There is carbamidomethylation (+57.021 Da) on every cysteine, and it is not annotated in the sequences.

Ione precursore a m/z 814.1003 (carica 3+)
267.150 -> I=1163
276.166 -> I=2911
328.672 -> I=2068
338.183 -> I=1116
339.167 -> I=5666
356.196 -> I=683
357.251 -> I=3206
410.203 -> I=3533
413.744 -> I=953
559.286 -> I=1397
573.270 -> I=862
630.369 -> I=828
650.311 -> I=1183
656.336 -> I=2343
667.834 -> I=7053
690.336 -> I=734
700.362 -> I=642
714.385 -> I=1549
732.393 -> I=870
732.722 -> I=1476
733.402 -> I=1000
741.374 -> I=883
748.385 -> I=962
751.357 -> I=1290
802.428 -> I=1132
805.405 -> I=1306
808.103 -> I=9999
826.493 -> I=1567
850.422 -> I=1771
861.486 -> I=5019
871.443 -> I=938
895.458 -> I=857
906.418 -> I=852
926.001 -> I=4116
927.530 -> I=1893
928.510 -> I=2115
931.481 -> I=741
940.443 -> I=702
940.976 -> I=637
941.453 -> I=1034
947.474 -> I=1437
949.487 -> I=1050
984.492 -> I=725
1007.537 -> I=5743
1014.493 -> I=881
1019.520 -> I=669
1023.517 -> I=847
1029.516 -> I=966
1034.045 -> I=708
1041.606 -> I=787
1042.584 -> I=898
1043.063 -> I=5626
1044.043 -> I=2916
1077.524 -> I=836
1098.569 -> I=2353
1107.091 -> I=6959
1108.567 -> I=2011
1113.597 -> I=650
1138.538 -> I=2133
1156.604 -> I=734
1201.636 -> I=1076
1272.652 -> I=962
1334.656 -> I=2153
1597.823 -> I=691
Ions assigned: 808.103: precursor-H2O+++ | 1107.091: y19++ | 1007.537: y17++ | 339.167: b3-NH3+ | 1043.063: y18++ | 861.486: y15++ | 926.001: y16++ | 410.203: b4-NH3+ | 357.251: y3+ | 1098.569: y19-NH3++ | 927.530: y8+ | 826.493: y7+ | 338.183: b3-H2O+ | 949.487: b17++ | 748.385: b13-H2O++ | 413.744: y7++ | 573.270: b5-NH3+ | 630.369: y5+ | 1156.604: y20++ | 1034.045: y18-H2O++ | 356.196: b3+ | 1113.597: y10+ | 940.976: b17-NH3++
Peptide: QVQAYEPLRIEADTPVSWPLK 99%
Modified residues: none
Molecular formula: C112H174N28O33
Share of listed intensity explained: 53%
Source protein: Polyketide synthase type I (MXAN_3620, Q1D6B6)
Position in protein: 1116-1136

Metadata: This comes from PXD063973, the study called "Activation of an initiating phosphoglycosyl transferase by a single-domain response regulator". The sample analysed here came from Myxococcus xanthus DK 1622. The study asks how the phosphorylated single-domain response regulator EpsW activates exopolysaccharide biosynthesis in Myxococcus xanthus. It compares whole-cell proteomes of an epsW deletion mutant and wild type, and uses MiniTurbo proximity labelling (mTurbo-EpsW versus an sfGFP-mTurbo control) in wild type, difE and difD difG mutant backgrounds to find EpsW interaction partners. The sample: strain: DK1622 background; material: cells. Protein cleavage by trypsin. Instrument and fragmentation method: Orbitrap Exploris 480, HCD.